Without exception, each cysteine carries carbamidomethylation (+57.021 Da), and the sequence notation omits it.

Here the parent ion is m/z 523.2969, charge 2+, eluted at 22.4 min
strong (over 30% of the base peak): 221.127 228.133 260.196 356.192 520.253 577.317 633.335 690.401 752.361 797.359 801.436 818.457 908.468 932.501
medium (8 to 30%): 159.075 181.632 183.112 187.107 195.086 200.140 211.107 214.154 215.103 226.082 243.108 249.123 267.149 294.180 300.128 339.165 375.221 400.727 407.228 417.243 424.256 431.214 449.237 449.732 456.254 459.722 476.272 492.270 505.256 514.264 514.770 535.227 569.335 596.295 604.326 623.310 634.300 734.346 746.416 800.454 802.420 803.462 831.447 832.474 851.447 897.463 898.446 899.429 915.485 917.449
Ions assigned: 260.196 [y_2 +LK]; 375.221 [y_3 +D]; 476.272 [y_4 +T]; 577.317 [y_5 +T]; 690.401 [y_6 +I]; 818.457 [y_7 +Q]; 932.501 [y_8 +N]; 228.133 [b_2 +IN]; 356.192 [b_3 +Q]; 800.454 [y_7-H2O]; 801.436 [y_7-NH3]; 400.727 [y_7-H2O^2+]; 211.107 [b_2-NH3]; 339.165 [b_3-NH3]; 200.140 [a_2]; 243.108 [int NQ]; 431.214 [int ITTD]
Likeliest peptide: INQITTDLK 99%
Molecular formula: C45H80N12O16
Precursor error: -2.2 ppm
Backbone bonds with an ion: 7 of 8
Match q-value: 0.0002
Taxon: Saccharomyces cerevisiae
Residues the ladder does not order: L8-K9

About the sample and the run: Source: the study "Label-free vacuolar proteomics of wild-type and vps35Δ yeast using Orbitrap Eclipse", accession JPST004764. Sample: Saccharomyces cerevisiae. The study asks which proteins, especially retromer cargoes, accumulate in the vacuole when the retromer subunit Vps35 is missing. Vacuoles were isolated from wild-type and vps35 deletion budding yeast grown to stationary phase and compared by label-free proteomics. Conditions of this sample: strain: BY4741; material: isolated vacuoles; genotype: vps35 deletion; time: stationary phase. The proteins underwent trypsin digestion. Peptides were fragmented with HCD and the spectra were recorded on Orbitrap Eclipse.